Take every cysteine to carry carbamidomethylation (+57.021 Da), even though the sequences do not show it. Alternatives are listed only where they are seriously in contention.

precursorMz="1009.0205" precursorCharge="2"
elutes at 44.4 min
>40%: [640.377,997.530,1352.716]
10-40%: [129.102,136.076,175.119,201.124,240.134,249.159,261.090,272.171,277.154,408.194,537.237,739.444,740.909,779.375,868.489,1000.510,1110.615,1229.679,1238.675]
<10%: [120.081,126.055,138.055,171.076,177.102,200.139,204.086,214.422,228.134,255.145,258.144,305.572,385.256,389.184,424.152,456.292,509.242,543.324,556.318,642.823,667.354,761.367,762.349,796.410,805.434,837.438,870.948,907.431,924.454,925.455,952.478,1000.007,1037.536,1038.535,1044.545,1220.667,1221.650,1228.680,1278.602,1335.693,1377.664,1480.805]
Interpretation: LYMEKNQLEEVPSALPR
Conf.: 99%
Elemental formula: C89H145N23O28S
Monoisotopic mass: 2016.0350 Da
Error: -4.2 ppm
Intensity explained: 78%
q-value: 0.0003
Species: Mus musculus
Cleavage: one end was not made by the enzyme
Order not shown by the fragments: none
Marked peaks: Y immonium (136.076), y1 (175.119), int. EK-H2O (240.134), a2 (249.159), y2-NH3 (255.145), int. EK (258.144), int. ME (261.090), y2 (272.171), b2 (277.154), y3 (385.256), int. MEK (389.184), b3 (408.194), int. YME (424.152), y4 (456.292), a4 (509.242), b4 (537.237), y5 (543.324), y6 (640.377), y7 (739.444), y13++ (740.909), b6-H2O (761.367), b6-NH3 (762.349), b6 (779.375), y14++ (805.434), y8 (868.489), y15++ (870.948), b7 (907.431), y16++ (952.478), y9 (997.530), parent-NH3++ (1000.510), y10 (1110.615), y11-H2O (1220.667), y11-NH3 (1221.650), y11 (1238.675), b10 (1278.602), y12-NH3 (1335.693), y12 (1352.716), b11 (1377.664), y13 (1480.805)

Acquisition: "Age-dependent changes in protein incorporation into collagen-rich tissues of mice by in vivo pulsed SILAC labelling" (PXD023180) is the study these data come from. The biological source of the sample is Mus musculus. The protease here was trypsin. MS/MS fragmentation: HCD.